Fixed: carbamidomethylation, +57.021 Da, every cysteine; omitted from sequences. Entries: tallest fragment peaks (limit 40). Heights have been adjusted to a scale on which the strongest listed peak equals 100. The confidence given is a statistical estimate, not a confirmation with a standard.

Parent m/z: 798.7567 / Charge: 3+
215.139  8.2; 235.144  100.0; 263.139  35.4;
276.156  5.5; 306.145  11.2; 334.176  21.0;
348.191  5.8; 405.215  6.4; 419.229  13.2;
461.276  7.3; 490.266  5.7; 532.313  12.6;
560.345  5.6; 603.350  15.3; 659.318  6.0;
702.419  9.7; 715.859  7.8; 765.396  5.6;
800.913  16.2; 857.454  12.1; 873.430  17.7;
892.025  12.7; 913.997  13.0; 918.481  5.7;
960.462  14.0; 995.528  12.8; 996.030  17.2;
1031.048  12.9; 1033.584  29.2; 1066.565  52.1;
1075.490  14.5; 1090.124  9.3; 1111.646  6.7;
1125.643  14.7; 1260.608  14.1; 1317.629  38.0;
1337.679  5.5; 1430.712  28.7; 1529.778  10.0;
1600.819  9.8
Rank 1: YVAAYLLAVLGGKDSPANSDLEK
Assignment confidence: confident, 99%
Calculated mass: 2393.2478 Da; Precursor mass error: +0.2 ppm; Bond coverage: 14 of 22; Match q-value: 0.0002; Measured neutral mass: 2393.248 Da; Order not fixed by the main ion series: Y1-V2, G12-K13, P16-L21, E22-K23
Peak identities: 235.144 a2, 263.139 b2, 276.156 y2, 306.145 internal-AAY, 334.176 b3, 348.191 internal-AYL, 405.215 b4, 419.229 internal-AAYL, 461.276 internal-AYLL, 659.318 y13²⁺, 715.859 y14²⁺, 765.396 y15²⁺, 800.913 y16²⁺, 857.454 y17²⁺, 873.430 y8, 913.997 y18²⁺, 960.462 y9, 995.528 y19²⁺, 996.030 y19²⁺ iso1, 1031.048 y20²⁺, 1066.565 y21²⁺, 1075.490 y10, 1260.608 y12, 1317.629 y13, 1430.712 y14, 1529.778 y15, 1600.819 y16

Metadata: Sample species: Drosophila melanogaster. The sample: material: ovary; extract: streptavidin-enriched biotinylated peptides. Cleavage enzyme: trypsin. The fragmentation method was HCD, and the measurements were made on Orbitrap Eclipse.